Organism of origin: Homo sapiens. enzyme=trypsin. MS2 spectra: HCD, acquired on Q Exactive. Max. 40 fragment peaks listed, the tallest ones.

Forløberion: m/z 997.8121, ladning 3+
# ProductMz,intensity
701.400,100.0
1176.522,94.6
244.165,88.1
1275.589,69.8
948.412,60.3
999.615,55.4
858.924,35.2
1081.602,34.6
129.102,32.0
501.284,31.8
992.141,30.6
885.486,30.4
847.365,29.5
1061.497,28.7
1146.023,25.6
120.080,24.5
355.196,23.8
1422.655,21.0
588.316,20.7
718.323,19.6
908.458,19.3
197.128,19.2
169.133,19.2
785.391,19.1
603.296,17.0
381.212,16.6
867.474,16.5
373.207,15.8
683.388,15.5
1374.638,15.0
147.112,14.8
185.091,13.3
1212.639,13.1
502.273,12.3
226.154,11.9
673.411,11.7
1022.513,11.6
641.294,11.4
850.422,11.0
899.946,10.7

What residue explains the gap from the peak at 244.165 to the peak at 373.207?
The match is glutamate (E): gap 129.042, residue mass 129.043.

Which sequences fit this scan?
KAMGISIPSPVMENNFVDLTEDTEEPK, 0.99

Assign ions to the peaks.
ion	m/z
b7	701.400
y10	1176.522
y2	244.165
y11	1275.589
y8	948.412
b16^2	858.924
b11	1081.602
y1-18	129.102
b5	501.284
parent-17^3	992.141
b9	885.486
y7	847.365
y9	1061.497
y20^2	1146.023
immonium F	120.080
y3-18	355.196
y12	1422.655
b6	588.316
y6	718.323
b17^2	908.458
int. PV	197.128
int. PV-28	169.133
b15^2	785.391
y5	603.296
int. PSPV	381.212
b9-18	867.474
y3	373.207
b7-18	683.388
b25^2	1374.638
y1	147.112
int. PS	185.091
b12	1212.639
y2-18	226.154
b19^2	1022.513
int. PSPVME	641.294
b17-17^2	899.946

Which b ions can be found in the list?
b5, b6, b7, b9, b11, b12, b15, b16, b17, b19 and b25.

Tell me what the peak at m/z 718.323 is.
m/z 718.323 is identified as y6, representing the last 6 residues (DTEEPK), charge 1+.

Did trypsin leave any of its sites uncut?
It contains 1, located after K1.